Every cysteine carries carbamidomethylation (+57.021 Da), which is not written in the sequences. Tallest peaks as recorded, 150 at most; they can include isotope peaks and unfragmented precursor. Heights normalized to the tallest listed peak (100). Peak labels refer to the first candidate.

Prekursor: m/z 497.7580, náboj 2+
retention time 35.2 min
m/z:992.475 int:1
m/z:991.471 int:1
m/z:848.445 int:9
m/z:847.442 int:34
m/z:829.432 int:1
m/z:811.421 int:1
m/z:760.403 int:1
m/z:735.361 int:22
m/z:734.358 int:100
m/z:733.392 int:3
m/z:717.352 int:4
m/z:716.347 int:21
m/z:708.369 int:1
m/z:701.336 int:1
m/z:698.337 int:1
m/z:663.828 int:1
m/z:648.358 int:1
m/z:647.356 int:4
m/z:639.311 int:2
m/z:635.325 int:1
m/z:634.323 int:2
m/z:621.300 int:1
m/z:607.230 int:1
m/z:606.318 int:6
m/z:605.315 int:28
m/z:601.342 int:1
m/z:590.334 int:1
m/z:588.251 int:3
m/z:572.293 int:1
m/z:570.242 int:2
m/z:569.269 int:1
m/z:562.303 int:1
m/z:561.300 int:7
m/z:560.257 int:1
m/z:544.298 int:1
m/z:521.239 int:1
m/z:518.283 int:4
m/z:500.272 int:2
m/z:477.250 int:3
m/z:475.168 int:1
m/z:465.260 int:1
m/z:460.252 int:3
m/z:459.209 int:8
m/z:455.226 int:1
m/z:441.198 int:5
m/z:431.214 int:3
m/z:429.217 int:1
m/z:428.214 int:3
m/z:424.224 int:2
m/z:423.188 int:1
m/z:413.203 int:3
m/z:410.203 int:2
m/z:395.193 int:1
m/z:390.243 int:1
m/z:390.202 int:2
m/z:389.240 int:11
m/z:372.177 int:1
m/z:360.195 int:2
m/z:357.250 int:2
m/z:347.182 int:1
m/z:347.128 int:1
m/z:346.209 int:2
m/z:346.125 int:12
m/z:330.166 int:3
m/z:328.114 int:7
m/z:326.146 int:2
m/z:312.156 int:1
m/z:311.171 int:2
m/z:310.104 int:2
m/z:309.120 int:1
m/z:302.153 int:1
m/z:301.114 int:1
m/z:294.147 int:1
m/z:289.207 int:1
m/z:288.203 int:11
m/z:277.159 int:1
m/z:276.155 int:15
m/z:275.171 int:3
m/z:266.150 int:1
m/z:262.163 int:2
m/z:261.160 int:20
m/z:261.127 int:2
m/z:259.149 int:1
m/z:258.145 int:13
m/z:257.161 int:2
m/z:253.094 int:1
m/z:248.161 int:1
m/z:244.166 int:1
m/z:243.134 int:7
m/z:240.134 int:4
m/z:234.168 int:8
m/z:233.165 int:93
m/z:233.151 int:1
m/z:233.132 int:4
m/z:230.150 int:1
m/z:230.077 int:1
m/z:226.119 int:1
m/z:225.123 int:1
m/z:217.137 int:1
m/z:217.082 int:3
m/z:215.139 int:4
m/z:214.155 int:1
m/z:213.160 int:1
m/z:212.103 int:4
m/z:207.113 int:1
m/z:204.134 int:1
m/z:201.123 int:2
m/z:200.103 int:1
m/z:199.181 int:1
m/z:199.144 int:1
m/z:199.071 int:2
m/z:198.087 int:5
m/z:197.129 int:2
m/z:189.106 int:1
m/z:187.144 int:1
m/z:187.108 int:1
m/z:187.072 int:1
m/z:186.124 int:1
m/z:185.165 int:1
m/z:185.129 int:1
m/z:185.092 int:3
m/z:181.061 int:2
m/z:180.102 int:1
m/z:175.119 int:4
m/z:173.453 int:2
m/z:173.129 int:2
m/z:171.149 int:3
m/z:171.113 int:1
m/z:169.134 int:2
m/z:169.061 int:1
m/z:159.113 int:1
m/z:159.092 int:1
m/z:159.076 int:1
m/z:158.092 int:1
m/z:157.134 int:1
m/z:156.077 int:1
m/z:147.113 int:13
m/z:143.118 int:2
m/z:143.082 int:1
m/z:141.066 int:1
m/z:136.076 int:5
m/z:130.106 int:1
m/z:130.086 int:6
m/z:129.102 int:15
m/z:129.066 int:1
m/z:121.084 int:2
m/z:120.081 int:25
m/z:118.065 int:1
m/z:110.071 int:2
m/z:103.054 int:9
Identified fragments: 147.113 y1+, 276.155 y2+, 389.240 y3+, 518.283 y4+, 605.315 y5+, 734.358 y6+, 847.442 y7+, 424.224 y7++, 261.160 b2+, 390.202 b3+, 129.102 y1-H2O+, 130.086 y1-NH3+, 258.145 y2-H2O+, 500.272 y4-H2O+, 716.347 y6-H2O+, 829.432 y7-H2O+, 233.165 a2+, 199.071 int ES-H2O, 215.139 int LE-CO, 217.082 int ES, 225.123 int LE-H2O, 243.134 int LE, 312.156 int LES-H2O, 328.114 int ESE-H2O, 330.166 int LES, 346.125 int ESE, 372.177 int EIE, 459.209 int LESE, 120.081 Imm-F, 121.084 Imm-F iso1, 130.106 y1-H2O+ iso1, 234.168 a2+ iso1, 259.149 y2-H2O+ iso1, 262.163 b2+ iso1, 277.159 y2+ iso1, 347.128 int ESE iso1, 390.243 y3+ iso1, 606.318 y5+ iso1, 717.352 y6-H2O+ iso1, 735.361 y6+ iso1, 848.445 y7+ iso1
Proposed peptides:
#1 FLESEIEK, probability 0.99
Theoretical neutral mass: 993.5019 Da | Error: -0.4 ppm | Matched intensity: 73% | Bond coverage: 7 of 7 | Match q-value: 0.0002 | Organism: Sulfurospirillum multivorans | Stretches of unproven order: none

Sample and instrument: Organisms in this study: Sulfurospirillum multivorans and Sulfurospirillum cavolei NBRC 109482. The proteins underwent trypsin digestion. For these measurements the instrument was Orbitrap Fusion and fragmentation was done by HCD.